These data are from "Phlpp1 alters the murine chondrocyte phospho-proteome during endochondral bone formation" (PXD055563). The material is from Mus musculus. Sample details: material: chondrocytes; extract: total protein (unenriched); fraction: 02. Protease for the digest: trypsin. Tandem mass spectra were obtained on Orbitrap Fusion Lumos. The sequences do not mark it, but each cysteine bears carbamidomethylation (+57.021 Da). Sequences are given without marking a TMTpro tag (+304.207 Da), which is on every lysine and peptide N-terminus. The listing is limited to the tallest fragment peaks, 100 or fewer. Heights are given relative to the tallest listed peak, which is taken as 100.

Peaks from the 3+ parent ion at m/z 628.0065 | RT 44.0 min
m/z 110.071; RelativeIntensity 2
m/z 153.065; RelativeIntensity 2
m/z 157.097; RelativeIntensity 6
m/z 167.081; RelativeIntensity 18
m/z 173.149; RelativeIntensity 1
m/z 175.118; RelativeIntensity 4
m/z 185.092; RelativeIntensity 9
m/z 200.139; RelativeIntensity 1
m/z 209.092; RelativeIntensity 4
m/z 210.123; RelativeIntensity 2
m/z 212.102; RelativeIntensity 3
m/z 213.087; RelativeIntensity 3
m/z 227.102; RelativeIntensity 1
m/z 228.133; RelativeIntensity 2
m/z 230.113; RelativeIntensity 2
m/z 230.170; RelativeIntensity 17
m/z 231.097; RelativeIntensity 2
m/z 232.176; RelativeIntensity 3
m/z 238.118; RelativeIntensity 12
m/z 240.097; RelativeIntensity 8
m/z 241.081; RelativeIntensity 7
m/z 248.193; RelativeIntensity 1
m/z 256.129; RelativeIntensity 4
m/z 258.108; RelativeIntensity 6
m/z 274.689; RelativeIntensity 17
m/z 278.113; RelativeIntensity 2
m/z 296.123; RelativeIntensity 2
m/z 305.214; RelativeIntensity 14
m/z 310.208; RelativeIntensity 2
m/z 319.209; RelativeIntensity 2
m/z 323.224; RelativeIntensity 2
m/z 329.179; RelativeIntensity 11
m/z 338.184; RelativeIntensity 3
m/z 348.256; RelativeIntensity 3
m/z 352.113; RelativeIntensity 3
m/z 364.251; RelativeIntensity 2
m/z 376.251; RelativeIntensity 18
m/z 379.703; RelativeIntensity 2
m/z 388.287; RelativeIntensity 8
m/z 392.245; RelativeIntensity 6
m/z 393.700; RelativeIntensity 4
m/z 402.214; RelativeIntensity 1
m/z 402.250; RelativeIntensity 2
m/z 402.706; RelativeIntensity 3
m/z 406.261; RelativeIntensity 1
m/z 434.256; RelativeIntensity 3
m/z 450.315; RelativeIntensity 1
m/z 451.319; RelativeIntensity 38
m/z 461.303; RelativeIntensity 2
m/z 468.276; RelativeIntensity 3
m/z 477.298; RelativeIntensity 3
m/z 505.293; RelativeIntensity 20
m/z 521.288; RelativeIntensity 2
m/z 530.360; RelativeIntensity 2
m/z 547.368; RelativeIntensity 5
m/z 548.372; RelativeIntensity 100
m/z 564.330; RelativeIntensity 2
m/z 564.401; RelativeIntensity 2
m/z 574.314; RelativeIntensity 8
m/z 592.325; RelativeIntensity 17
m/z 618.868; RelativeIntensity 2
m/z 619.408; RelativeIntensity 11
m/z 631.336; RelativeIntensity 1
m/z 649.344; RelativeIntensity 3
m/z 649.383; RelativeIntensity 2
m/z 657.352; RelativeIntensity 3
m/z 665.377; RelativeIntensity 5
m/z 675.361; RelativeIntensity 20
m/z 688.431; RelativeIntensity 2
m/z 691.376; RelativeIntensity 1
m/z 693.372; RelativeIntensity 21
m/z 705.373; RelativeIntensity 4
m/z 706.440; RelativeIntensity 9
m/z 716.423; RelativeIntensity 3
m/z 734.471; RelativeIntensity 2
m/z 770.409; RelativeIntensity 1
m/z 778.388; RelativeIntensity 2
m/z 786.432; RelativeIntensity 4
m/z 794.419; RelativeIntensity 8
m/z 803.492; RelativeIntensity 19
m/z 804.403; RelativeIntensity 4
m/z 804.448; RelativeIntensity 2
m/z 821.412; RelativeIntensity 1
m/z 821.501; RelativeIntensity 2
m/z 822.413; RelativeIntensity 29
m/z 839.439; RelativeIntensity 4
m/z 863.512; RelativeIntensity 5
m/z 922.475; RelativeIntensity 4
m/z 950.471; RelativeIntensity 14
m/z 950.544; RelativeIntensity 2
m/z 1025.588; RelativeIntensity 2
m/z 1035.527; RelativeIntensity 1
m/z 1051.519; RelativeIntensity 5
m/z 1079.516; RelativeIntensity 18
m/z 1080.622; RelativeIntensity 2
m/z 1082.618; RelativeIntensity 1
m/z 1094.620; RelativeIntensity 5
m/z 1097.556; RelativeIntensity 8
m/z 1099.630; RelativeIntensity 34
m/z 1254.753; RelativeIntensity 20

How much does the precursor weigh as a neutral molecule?
1880.998 Da, which is the difference m/z − 1.00728 multiplied by 3.

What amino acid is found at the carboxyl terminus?
The residue is lysine (K).

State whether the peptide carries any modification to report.
Nope.

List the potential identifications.
* AESTEQEPSAPK (99%)

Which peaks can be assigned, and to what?
548.372 (y2), 451.319 (y1), 822.413 (b5), 693.372 (b4), 675.361 (b4-H2O), 505.293 (b2), 803.492 (y5), 376.251 (b1), 167.081 (PS-H2O internal), 1079.516 (b7), 592.325 (b3), 274.689 (y2++), 950.471 (b6), 305.214 (whole tag), 238.118 (PSA-H2O internal), 619.408 (y3), 185.092 (PS internal), 706.440 (y4), 240.097 (EQ-H2O internal), 794.419 (a5), 574.314 (b3-H2O), 258.108 (EQ internal), 157.097 (PS-CO internal), 665.377 (a4), 1051.519 (a7), 804.403 (b5-H2O), 256.129 (PSA internal), 209.092 (EP-H2O internal), 922.475 (a6), 348.256 (a1), 477.298 (a2), 213.087 (TE-H2O internal), 230.113 (EQ-CO internal), 310.208 (y3++), 402.250 (y5++), 231.097 (TE internal), 530.360 (y2-H2O), 564.330 (a3), 688.431 (y4-H2O), 227.102 (EP internal)